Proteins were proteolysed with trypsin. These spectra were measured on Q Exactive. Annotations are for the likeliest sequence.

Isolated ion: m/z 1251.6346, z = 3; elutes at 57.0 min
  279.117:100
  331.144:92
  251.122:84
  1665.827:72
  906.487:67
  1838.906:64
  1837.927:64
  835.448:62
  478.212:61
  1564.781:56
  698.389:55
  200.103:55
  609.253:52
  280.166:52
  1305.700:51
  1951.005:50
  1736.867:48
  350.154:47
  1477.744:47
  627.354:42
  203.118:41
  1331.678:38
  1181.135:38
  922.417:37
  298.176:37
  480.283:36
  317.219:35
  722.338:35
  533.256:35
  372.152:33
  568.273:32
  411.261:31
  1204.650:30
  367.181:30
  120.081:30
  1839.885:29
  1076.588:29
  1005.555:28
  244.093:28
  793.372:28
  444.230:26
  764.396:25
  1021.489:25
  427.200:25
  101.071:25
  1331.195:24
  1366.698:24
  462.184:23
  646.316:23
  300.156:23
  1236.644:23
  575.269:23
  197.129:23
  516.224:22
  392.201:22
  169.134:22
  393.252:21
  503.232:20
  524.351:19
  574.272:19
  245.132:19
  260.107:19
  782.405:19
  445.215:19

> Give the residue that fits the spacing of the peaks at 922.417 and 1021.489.
The gap is 99.072, which matches valine (V), residue mass 99.068.

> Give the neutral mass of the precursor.
By the relation M = (m/z − 1.00728) × 3, M is 3751.882 Da.

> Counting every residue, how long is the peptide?
It has 37 residues.

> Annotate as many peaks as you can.
* 101.071 = imm. Q
* 120.081 = imm. F
* 169.134 = int(PV-CO)
* 197.129 = int(PV)
* 200.103 = int(AQ)
* 244.093 = int(DQ)
* 245.132 = int(ML)
* 251.122 = a2
* 260.107 = int(QM)
* 279.117 = b2
* 280.166 = int(PVT-H2O)
* 298.176 = int(PVT)
* 300.156 = int(AEV)
* 317.219 = y3
* 331.144 = int(MAQ)
* 350.154 = b3
* 372.152 = int(AGDQ)
* 411.261 = int(PVTI)
* 444.230 = int(AQML)
* 445.215 = int(MLAE)
* 462.184 = int(MAQM)
* 478.212 = b4
* 480.283 = y4
* 609.253 = b5
* 627.354 = y5
* 698.389 = y6
* 722.338 = b6
* 793.372 = b7
* 835.448 = y7
* 906.487 = y8
* 922.417 = b8
* 1005.555 = y9
* 1021.489 = b9
* 1076.588 = y10
* 1181.135 = y24^2
* 1204.650 = y12
* 1236.644 = y25-NH3^2
* 1305.700 = y13
* 1331.195 = y27^2
* 1366.698 = y28^2
* 1477.744 = y15
* 1564.781 = y16
* 1665.827 = y17
* 1736.867 = y18
* 1837.927 = y19
* 1951.005 = y20

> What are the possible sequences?
1. FMAQMLAEVAGDQPVTILTATSGDTGAAVAHAFYGLK | 99%

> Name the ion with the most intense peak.
m/z: 279.117 | Ion: b2 | Description: the first 2 residues (FM), charge 1+

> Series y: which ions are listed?
y3, y4, y5, y6, y7, y8, y9, y10, y12, y13, y15, y16, y17, y18, y19, y20, y24, y27 and y28.

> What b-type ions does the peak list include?
b2, b3, b4, b5, b6, b7, b8 and b9.